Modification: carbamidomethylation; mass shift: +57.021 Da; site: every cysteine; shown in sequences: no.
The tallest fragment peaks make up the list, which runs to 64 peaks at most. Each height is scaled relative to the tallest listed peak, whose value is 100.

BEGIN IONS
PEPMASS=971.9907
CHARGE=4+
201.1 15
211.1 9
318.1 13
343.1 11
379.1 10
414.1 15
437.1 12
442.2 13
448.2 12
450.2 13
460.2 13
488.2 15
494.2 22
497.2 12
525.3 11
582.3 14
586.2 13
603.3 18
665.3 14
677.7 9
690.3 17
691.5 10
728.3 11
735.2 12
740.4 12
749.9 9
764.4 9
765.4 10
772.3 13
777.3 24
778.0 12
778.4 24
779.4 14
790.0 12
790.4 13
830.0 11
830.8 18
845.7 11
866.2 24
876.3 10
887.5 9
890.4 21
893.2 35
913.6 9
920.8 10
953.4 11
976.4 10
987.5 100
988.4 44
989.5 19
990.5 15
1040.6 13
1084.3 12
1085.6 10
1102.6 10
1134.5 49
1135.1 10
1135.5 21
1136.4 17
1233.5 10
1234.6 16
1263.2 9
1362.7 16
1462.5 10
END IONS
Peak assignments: 318.1 [y3], 488.2 [y5], 603.3 [y6], 690.3 [y7], 777.3 [y8], 890.4 [y9], 987.5 [y10], 494.2 [y10++], 1134.5 [y11], 1362.7 [y13], 201.1 [b2], 790.4 [b8], 953.4 [b9], 772.3 [b8-H2O], 988.4 [y10 isotope]
Hits:
* VTSWGTASYQTGDKNFLIGTGPAAVEVFPLSSDGLGNK 0.90
Calculated monoisotopic mass: 3883.9268 Da; Mass error: +1.8 ppm; Cleavages seen: 12 of 37; Protein: Twin-arginine translocation pathway signal (Tery_3845, Q10XY7); Residues: 236-273; Neutral mass: 3883.934 Da; Order taken from the database: V1-T2, S3-S8, Q10-V25, E26-V27, G34-L35, G36-K38

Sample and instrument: organism=Trichodesmium erythraeum IMS101. Conditions of this sample: strain: IMS101. Protease: trypsin. For these measurements the instrument was Orbitrap Fusion. Fragments were measured at unit resolution, so match them within 0.5 m/z.